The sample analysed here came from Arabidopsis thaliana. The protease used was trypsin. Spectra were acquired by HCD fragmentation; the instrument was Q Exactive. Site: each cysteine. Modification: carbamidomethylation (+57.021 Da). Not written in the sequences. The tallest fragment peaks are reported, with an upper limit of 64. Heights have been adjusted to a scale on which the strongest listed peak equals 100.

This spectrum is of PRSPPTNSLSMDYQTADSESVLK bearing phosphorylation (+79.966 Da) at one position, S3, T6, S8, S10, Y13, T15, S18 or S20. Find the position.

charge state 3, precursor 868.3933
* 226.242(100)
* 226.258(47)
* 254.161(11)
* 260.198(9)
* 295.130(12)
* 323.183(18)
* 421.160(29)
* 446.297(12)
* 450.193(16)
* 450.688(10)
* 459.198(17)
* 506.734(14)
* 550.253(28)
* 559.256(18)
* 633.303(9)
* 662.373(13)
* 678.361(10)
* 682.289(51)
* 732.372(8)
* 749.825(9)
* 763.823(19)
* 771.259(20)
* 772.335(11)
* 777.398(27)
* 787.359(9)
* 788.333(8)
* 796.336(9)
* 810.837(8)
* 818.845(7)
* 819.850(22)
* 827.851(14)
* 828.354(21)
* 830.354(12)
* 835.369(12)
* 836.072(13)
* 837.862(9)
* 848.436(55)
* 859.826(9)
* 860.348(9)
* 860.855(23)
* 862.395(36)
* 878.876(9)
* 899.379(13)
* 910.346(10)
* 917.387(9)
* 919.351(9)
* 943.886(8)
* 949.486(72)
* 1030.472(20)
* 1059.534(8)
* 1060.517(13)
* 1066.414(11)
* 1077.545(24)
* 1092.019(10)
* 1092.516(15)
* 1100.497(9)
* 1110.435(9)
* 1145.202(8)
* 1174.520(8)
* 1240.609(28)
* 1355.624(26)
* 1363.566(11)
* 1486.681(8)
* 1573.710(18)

Evidence: b3 at 421.160 and y20++ at 1092.019. Fits S3. Does not fit T6. When tested against b3 at 421.160, b7 at 830.354 and y20++ at 1092.019, the placement at S3 holds and the placement at S8 does not. A modification at S3 accounts for b3 at 421.160, b8++ at 459.198 and y14 at 1573.710, whereas one at S10 does not. Assigned site S3: PRS[Phospho]PPTNSLSMDYQTADSESVLK.

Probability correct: 98%
Fragment assignments: b2 (254.161) | y2 (260.198) | b3-H3PO4 (323.183) | b3 (421.160) | y4 (446.297) | b8-H2O++ (450.193) | b8-NH3++ (450.688) | b8++ (459.198) | b9-H2O++ (506.734) | b10-H2O++ (550.253) | b10++ (559.256) | b12-H3PO4++ (633.303) | y6 (662.373) | b12++ (682.289) | b7-H3PO4 (732.372) | b13++ (763.823) | y7 (777.398) | y14++ (787.359) | b14-H2O++ (818.845) | b14++ (827.851) | b14++ isotope (828.354) | b7 (830.354) | y8 (848.436) | precursor-H2O+++ (862.395) | b8-H2O (899.379) | b8 (917.387) | y9 (949.486) | b9 (1030.472) | y10-H2O (1059.534) | y10-NH3 (1060.517) | y10 (1077.545) | y20++ (1092.019) | y20++ isotope (1092.516) | y11 (1240.609) | y12 (1355.624) | b12 (1363.566) | y13 (1486.681) | y14 (1573.710)